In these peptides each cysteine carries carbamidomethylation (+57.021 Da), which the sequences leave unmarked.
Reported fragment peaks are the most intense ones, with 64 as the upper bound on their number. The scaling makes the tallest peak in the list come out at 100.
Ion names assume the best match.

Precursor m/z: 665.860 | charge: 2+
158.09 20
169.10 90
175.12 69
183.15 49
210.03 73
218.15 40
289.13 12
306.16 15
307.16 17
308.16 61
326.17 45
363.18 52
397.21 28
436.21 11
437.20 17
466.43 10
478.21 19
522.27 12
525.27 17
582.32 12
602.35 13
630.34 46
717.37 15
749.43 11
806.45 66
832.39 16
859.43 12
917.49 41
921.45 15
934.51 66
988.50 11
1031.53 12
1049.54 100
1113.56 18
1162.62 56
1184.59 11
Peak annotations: [(169.10, "b2"), (218.15, "y2"), (326.17, "internal-PID"), (397.21, "b4"), (525.27, "b5"), (602.35, "y5"), (630.34, "y11^2+"), (749.43, "y6"), (806.45, "y7"), (917.49, "y8-NH3"), (934.51, "y8"), (1031.53, "y9-H2O"), (1049.54, "y9"), (1113.56, "b10"), (1162.62, "y10"), (1184.59, "b11")]
Candidate sequences:
1. APIDQGFRVEAK, probability 99%
Modified residues: none | Matched intensity: 56% | Bond coverage: 9 of 11 | Protein match: Venom factor isoform X1 (LOC106592053, A0ABM3DZ83) | Location: 1430-1441

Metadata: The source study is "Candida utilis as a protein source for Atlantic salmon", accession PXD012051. Organism of origin: Salmo salar. The sample: material: blood plasma. The peptides come from proteins digested with trypsin. The experiment used Q Exactive as its mass spectrometer.